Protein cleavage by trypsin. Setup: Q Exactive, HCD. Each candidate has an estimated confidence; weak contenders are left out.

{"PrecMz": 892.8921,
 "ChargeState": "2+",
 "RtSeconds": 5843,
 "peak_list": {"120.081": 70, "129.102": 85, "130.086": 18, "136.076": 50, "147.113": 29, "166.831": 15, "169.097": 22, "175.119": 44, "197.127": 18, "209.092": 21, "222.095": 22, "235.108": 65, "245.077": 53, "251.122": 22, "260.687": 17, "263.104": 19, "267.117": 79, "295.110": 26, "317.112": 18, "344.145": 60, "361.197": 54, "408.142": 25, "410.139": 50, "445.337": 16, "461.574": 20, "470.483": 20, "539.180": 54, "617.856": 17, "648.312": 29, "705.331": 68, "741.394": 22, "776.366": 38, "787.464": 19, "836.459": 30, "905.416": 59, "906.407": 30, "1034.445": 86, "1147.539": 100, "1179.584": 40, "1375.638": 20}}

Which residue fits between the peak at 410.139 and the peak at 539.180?
A gap of 129.041 fits glutamate (E), residue mass 129.043.

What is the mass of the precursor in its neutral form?
Neutral mass: 1783.770 Da; formula: (m/z − 1.00728) × 2.

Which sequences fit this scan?
MYDEVLEEAGGTEWR 99%

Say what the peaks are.
- 175.119: y1 +R
- 361.197: y2 +W
- 648.312: y5 +GTE
- 705.331: y6 +G
- 776.366: y7 +A
- 905.416: y8 +E
- 1034.445: y9 +E
- 1147.539: y10 +L
- 1375.638: y12 +EV
- 295.110: b2 +MY
- 410.139: b3 +D
- 539.180: b4 +E
- 267.117: a2
- 245.077: int(DE)
- 344.145: int(DEV)
- 408.142: int(YDE)
- 136.076: immonium Y

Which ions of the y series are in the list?
y1, y2, y5, y6, y7, y8, y9, y10 and y12.

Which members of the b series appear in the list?
b2, b3 and b4.

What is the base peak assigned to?
The peak at m/z 1147.539 comes from y10, that is, the last 10 residues (LEEAGGTEWR), charge 1+.

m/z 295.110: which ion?
You are looking at b2 at m/z 295.110, which corresponds to the first 2 residues (MY), charge 1+.